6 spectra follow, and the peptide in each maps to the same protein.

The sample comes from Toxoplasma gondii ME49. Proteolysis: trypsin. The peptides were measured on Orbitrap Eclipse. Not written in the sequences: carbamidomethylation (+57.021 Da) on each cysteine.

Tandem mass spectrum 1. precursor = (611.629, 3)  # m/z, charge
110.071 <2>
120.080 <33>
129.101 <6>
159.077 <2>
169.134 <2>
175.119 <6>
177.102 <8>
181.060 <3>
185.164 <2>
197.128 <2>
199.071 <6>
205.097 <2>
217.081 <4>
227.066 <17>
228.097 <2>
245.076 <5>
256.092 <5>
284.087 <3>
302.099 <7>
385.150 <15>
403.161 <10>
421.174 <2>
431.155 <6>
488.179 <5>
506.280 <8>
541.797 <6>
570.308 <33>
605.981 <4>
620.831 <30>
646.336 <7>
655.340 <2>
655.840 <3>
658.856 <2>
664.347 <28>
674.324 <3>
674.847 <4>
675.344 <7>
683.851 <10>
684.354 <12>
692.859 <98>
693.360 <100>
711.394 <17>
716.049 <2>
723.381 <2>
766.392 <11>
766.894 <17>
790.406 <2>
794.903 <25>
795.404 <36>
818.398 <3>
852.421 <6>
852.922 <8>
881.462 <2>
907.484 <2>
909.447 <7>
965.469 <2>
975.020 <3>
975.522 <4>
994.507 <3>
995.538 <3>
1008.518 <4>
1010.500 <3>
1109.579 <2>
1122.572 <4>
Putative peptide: EDGFGSTGASGRPPWVGR [very high, 99%]
Peak labels:
120.080 immonium F
159.077 int TG
175.119 y1
177.102 int GF-28
205.097 int GF
217.081 a2
227.066 b2-18
245.076 b2
284.087 b3-18
302.099 b3
431.155 b4-18
488.179 b5-18
506.280 y9(2+)
541.797 y10(2+)
570.308 y11(2+)
620.831 y12(2+)
655.340 y13-18(2+)
655.840 y13-17(2+)
664.347 y13(2+)
683.851 y14-18(2+)
684.354 y14-18(2+)+i
692.859 y14(2+)
693.360 y14(2+)+i
711.394 y6
766.392 y15(2+)
766.894 y15(2+)+i
794.903 y16(2+)
795.404 y16(2+)+i
852.421 y17(2+)
852.922 y17(2+)+i
907.484 y8-17
1122.572 y11-17

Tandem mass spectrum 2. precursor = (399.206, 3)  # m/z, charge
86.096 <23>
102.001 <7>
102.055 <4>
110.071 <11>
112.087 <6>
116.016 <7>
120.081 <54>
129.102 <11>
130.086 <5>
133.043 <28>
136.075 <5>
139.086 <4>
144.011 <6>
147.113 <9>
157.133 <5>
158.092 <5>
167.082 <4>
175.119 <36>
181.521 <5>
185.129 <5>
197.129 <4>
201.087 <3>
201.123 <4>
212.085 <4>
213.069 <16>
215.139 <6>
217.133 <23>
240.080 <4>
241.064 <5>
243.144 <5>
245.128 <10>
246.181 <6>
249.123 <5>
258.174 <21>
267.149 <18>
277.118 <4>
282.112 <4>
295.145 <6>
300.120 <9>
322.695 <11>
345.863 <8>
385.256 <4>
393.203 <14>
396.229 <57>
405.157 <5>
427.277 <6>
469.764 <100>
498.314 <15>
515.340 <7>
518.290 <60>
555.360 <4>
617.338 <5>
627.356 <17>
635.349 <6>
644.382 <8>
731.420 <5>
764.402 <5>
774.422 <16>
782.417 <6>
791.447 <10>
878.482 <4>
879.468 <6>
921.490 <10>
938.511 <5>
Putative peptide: CPFFEALRR [very high, 99%]
Peak labels:
86.096 immonium L/I
102.055 immonium E
112.087 immonium R-17
120.081 immonium F
133.043 a1
157.133 int AL-28
158.092 y1-17
175.119 y1
185.129 int AL
201.087 int EA
217.133 int PF-28
240.080 b2-18
245.128 int PF
249.123 int FE-28
258.174 y4(2+)
267.149 int FF-28
277.118 int FE
295.145 int FF
322.695 y5(2+)
345.863 y8(3+)
393.203 p-18(3+)
396.229 y6(2+)
405.157 b3
427.277 y3-17
469.764 y7(2+)
498.314 y4-17
515.340 y4
518.290 y8(2+)
627.356 y5-17
644.382 y5
774.422 y6-17
791.447 y6
921.490 y7-17
938.511 y7

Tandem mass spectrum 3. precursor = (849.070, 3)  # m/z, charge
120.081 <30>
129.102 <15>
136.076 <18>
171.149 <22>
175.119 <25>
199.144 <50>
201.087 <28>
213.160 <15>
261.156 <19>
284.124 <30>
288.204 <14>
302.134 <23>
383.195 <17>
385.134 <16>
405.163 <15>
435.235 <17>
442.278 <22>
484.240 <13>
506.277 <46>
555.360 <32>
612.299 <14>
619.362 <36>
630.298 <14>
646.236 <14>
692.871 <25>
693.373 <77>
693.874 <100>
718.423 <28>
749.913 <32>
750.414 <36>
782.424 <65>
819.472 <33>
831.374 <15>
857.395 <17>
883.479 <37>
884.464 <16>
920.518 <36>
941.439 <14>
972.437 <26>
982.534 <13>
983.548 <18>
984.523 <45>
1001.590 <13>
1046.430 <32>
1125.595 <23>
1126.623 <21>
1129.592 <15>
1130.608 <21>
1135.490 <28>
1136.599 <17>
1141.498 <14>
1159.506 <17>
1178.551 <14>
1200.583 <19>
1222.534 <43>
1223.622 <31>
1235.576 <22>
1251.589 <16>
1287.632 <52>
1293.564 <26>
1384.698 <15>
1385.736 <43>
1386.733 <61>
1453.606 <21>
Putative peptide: AETVTQGDEDLVSSETTYIAM[+15.9949]LR [very high, 99%]
Peak labels:
136.076 immonium Y
175.119 y1
201.087 b2
284.124 b3-18
288.204 y2
302.134 b3
383.195 b4-18
435.235 y3
442.278 y4-64
484.240 b5-18
506.277 y4
555.360 y5-64
612.299 b6-18
619.362 y5
630.298 b6
718.423 y6-64
782.424 y6
819.472 y7-64
883.479 y7
920.518 y8-64
984.523 y8
1046.430 b10
1136.599 y10-64
1141.498 b11-18
1159.506 b11
1200.583 y10
1223.622 y11-64
1287.632 y11
Likely co-fragmented peptide: MLCASYDFFLCDR/2 at m/z 849.36, with b3 405.163, y6 857.395, y8 1135.490, y10 1293.564

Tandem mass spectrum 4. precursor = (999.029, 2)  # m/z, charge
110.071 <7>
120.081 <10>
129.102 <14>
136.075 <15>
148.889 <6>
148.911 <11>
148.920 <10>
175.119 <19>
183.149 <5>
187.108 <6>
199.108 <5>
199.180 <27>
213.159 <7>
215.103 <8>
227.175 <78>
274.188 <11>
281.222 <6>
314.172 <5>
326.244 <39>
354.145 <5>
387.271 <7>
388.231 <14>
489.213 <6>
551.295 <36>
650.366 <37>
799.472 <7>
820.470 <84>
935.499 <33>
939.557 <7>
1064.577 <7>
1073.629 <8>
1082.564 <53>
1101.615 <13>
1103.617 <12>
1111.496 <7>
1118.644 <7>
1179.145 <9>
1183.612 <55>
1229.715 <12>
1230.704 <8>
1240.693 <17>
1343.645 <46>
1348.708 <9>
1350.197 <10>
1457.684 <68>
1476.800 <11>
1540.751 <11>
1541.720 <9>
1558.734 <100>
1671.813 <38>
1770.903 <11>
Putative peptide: LLVLTNCTFDGIVYNVR [very high, 99%]
Peak labels:
120.081 immonium F
136.075 immonium Y
175.119 y1
199.180 a2
213.159 int LV
227.175 b2
274.188 y2
326.244 b3
388.231 y3
489.213 int LTNC
551.295 y4
650.366 y5
820.470 y7
935.499 y8
1082.564 y9
1183.612 y10
1343.645 y11
1457.684 y12
1541.720 y13-17
1558.734 y13
1671.813 y14
1770.903 y15

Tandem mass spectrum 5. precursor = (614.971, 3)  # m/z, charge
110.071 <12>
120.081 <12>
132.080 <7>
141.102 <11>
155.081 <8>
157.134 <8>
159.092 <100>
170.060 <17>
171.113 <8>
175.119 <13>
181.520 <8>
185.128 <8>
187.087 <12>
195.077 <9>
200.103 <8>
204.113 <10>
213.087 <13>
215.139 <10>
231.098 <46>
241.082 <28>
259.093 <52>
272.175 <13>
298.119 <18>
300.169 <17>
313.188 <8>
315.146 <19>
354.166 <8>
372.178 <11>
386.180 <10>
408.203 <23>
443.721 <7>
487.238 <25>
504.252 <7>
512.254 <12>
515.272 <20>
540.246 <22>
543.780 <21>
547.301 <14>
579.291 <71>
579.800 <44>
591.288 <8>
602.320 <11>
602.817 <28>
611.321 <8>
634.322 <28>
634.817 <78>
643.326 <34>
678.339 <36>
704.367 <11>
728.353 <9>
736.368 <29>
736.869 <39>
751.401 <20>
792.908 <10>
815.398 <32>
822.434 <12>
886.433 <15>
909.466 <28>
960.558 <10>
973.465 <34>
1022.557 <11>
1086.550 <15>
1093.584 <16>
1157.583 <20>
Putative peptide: EELWQALSAHVAM[+15.9949]WR [very high, 99%]
Peak labels:
110.071 immonium H
157.134 int AL-28
159.092 immonium W
171.113 int VA
175.119 y1
185.128 int AL
200.103 int QA
231.098 a2
241.082 b2-18
259.093 b2
272.175 int LW-28
300.169 int LW
313.188 int QAL
315.146 int WQ
354.166 b3-18
372.178 b3
386.180 int WQA
408.203 y6(2+)
443.721 y7(2+)
487.238 y8(2+)
515.272 y4-64
540.246 b4-18
543.780 y9(2+)
634.322 y11-18(2+)
634.817 y11-17(2+)
643.326 y11(2+)
678.339 y5
704.367 y12-64(2+)
736.368 y12(2+)
736.869 y12(2+)+i
751.401 y6-64
792.908 y13(2+)
815.398 y6
822.434 y7-64
886.433 y7
909.466 y8-64
973.465 y8
1022.557 y9-64
1086.550 y9
1093.584 y10-64
1157.583 y10

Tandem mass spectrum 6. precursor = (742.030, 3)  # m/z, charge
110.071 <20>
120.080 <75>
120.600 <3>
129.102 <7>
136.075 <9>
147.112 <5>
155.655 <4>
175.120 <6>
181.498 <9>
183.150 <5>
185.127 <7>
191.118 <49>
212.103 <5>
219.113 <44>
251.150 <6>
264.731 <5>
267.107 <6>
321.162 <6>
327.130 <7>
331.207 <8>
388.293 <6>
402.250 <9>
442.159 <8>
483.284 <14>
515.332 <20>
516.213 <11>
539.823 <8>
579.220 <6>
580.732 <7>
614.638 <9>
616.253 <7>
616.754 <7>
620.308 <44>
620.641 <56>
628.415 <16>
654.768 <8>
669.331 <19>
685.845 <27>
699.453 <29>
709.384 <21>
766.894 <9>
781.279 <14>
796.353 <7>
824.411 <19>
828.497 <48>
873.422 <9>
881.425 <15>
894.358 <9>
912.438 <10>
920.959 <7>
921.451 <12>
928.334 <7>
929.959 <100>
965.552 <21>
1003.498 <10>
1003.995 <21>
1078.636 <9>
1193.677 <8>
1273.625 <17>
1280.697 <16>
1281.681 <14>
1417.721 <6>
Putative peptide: AFFPNDDHSDLHEAILAGVR [very high, 99%]
Peak labels:
110.071 immonium H
120.080 immonium F
175.120 y1
185.127 int AI
191.118 a2
212.103 int PN
219.113 b2
251.150 int LH
267.107 int HE
327.130 int PND
331.207 y3
402.250 y4
442.159 int PNDD
483.284 y9(2+)
515.332 y5
516.213 b9(2+)
539.823 y10(2+)
579.220 int PNDDH
620.308 y17(3+)
620.641 y17(3+)+i
628.415 y6
669.331 y18(3+)
699.453 y7
709.384 y13(2+)
766.894 y14(2+)
824.411 y15(2+)
828.497 y8
881.425 y16(2+)
920.959 y17-18(2+)
921.451 y17-17(2+)
929.959 y17(2+)
965.552 y9
1003.498 y18(2+)
1003.995 y18(2+)+i
1078.636 y10
1193.677 y11
1280.697 y12

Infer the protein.
Arginine decarboxylase (TGME49_280700, A0A125YK43).

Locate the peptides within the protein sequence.
EDGFGSTGASGRPPWVGR (130-147), AETVTQGDEDLVSSETTYIAMLR (184-206), EELWQALSAHVAMWR (207-221), AFFPNDDHSDLHEAILAGVR (435-454), CPFFEALRR (459-467), LLVLTNCTFDGIVYNVR (628-644).

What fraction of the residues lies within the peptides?
102 of the 1225 residues, or 8%.